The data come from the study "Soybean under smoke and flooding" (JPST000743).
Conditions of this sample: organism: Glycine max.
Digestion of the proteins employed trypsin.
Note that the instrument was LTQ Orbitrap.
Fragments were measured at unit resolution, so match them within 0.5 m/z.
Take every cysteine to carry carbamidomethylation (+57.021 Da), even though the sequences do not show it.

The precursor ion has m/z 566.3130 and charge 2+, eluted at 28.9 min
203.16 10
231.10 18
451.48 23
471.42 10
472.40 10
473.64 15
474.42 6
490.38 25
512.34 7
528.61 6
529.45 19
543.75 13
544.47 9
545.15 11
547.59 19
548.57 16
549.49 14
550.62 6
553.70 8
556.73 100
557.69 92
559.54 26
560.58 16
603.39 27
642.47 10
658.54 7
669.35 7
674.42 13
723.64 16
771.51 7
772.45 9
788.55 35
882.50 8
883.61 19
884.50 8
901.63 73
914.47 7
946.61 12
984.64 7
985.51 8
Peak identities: 490.38: y5 | 603.39: y6 +L | 674.42: y7 +A | 788.55: y8 +N | 901.63: y9 +I | 451.48: y9 2+ | 231.10: b2 +MV | 529.45: b5 +INA | 642.47: b6 +L | 914.47: b9 +NSA | 985.51: b10 +A | 472.40: y5-H2O | 771.51: y8-NH3 | 883.61: y9-H2O | 512.34: b5-NH3 | 203.16: a2
Leading candidate: MVINALNSAAK [99%]
Modified residues: none
Precursor error: -0.3 ppm